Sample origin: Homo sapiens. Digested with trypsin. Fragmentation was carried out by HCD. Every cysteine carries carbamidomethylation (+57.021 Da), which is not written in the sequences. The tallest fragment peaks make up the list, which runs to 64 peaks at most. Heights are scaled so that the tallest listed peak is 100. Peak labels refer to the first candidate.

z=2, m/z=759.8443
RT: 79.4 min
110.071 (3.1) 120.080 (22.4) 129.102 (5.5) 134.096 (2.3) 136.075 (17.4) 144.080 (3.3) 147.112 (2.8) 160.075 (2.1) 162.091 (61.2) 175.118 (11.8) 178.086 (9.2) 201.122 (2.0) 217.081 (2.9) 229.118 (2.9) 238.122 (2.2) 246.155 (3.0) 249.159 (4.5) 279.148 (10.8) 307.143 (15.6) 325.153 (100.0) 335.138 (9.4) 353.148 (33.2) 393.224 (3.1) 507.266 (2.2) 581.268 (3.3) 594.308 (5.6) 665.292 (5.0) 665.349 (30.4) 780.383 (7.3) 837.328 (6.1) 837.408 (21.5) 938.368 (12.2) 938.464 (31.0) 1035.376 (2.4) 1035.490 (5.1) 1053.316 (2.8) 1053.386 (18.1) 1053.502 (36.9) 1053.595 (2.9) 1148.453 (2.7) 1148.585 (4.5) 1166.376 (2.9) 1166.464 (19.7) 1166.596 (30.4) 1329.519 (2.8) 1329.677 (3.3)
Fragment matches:
ion	m/z
y1	175.118
y2	246.155
y3	393.224
y4	507.266
b2	353.148
b2-H2O	335.138
a1	162.091
a2	325.153
LD-CO internal	201.122
DT internal	217.081
LD internal	229.118
F immonium	120.080
Y immonium	136.075
Candidate: (+42.01)-FYLDTGDASNFAR
Confidence in the match: firm, 99%
Formula: C68H95N17O23
Species: Homo sapiens
Measured neutral mass: 1517.674 Da
Order taken from the database: F1-Y2, L3-S9